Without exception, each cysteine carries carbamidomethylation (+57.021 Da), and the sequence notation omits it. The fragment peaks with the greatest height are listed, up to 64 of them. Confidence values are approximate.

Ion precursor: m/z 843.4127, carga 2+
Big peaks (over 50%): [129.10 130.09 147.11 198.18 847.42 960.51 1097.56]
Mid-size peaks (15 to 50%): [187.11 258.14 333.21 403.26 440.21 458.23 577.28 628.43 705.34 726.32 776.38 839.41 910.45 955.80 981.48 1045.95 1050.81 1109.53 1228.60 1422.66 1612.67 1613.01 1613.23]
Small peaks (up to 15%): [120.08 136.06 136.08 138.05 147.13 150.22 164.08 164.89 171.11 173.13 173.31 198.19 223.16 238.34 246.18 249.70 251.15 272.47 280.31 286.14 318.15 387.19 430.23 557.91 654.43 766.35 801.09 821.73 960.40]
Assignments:
mz,ion
147.11,y1 +K
246.18,y2 +V
333.21,y3 +S
577.28,y5 +ED
705.34,y6 +Q
776.38,y7 +A
847.42,y8 +A
960.51,y9 +L
1097.56,y10 +H
1228.60,y11 +M
286.14,b3 +N(deam)GL
387.19,b4 +T
458.23,b5 +A
726.32,b7 +MH
839.41,b8 +L
910.45,b9 +A
981.48,b10 +A
1109.53,b11 +Q
129.10,y1-H2O
130.09,y1-NH3
430.23,y4-H2O
440.21,b5-H2O
258.14,a3
171.11,internal-GL
187.11,internal-SV
223.16,internal-HL-CO
251.15,internal-HL
Best candidate: N(deam)GLTAMHLAAQEDSVK [firm]
Modifications: deamidation on N1; Theoretical neutral mass: 1684.8090 Da; Mass error: +1.1 ppm; Share of listed intensity explained: 66%; Backbone bonds with an ion: 12 of 15; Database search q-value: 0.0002; Order taken from the database: N1-L3, E12-D13

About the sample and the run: Derived from Schistosoma mansoni. Conditions of this sample: material: esophageal fragment; time: adult, 45 days after mouse infection. Protein digestion was performed with trypsin.